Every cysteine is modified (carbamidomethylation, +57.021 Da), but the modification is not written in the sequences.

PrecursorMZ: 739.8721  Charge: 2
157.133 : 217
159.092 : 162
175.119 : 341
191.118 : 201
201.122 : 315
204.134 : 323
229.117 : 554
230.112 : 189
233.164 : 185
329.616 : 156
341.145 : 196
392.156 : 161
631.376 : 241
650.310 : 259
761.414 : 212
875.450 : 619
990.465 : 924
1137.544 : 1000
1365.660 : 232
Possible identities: {"IDLFDDEIETLR": 0.99}
Theoretical neutral mass: 1477.7300 Da; Precursor error: -0.3 ppm; Explained intensity: 65%; Protein: Transcription-repair-coupling factor (mfd, Q9HZK3); Observed mass: 1477.730 Da; Residues the ladder does not order: D6-E7, I8-L11
Assigned peaks: 175.119 (y1); 201.122 (a2); 229.117 (b2); 631.376 (y5); 875.450 (y7); 990.465 (y8); 1137.544 (y9); 1365.660 (y11)

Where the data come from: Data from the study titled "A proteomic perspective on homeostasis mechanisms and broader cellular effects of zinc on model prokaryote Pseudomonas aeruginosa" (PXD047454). The sample is from Pseudomonas aeruginosa PAO1. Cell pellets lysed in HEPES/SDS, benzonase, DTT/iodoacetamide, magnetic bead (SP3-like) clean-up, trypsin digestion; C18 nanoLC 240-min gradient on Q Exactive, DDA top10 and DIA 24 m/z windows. Experimental condition: material: cells; medium: M9 minimal medium; time: 16 h (mid-log phase). The peptides result from digestion with trypsin. MS/MS acquired on Q Exactive.